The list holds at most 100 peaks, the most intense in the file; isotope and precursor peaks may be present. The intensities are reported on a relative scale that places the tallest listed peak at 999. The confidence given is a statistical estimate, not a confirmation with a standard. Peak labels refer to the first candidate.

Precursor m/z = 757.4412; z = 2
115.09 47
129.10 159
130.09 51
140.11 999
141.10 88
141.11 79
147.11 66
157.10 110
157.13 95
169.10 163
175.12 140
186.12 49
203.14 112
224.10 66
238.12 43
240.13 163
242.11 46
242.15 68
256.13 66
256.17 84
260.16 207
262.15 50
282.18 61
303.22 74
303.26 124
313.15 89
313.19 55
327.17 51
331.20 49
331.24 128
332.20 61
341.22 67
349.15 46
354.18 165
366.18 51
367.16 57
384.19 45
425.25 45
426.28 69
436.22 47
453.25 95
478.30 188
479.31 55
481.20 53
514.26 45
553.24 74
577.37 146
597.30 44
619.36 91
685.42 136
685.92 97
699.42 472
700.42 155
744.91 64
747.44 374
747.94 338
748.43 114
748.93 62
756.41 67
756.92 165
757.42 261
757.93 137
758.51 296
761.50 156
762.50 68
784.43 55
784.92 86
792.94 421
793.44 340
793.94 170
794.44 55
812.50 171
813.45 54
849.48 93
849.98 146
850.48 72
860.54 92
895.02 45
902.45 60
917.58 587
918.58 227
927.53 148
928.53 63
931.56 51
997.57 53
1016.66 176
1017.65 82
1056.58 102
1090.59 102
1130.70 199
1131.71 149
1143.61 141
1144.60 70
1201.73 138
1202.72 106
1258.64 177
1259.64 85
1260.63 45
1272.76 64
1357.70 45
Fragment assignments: 147.11 = y1 +K, 331.24 = y2 +K(prop), 478.30 = y3 +F, 577.37 = y4 +V, 761.50 = y5 +K(prop), 917.58 = y7 +GV, 1016.66 = y8 +V, 1130.70 = y9 +N, 1201.73 = y10 +A, 1272.76 = y11 +A, 685.42 = y12++ +P, 242.11 = b3 +GSP, 313.15 = b4 +A, 384.19 = b5 +A, 597.30 = b7 +NV, 129.10 = y1-H2O, 130.09 = y1-NH3, 224.10 = b3-H2O, 366.18 = b5-H2O, 481.20 = b6-NH3, 238.12 = int(SPA-H2O), 240.13 = int(PAA), 256.13 = int(SPA), 256.17 = int(VGV), 327.17 = int(SPAA), 341.22 = int(GVK(prop)), 354.18 = int(PAAN), 453.25 = int(PAANV), 479.31 = y3 13C, 685.92 = y12++ 13C, 762.50 = y5 13C, 918.58 = y7 13C, 1202.72 = y10 13C
Potential peptides: {"GSPAANVGVK(prop)VFK(prop)K": "probable, 90%"}
Molecular formula: C70H116N18O19
Calculated monoisotopic mass: 1512.8664 Da
Error: +0.9 ppm
Cleavages seen: 11 of 13
From protein: Transthyretin (TTR, O46375)
Location: 42-55

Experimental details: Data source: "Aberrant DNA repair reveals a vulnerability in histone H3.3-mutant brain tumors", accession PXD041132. Biological source: Homo sapiens. Sample conditions: strain: U2OS; material: cells (histone gel bands from total extract). Protein cleavage by trypsin. Acquisition details: instrument Q Exactive HF, fragmentation HCD.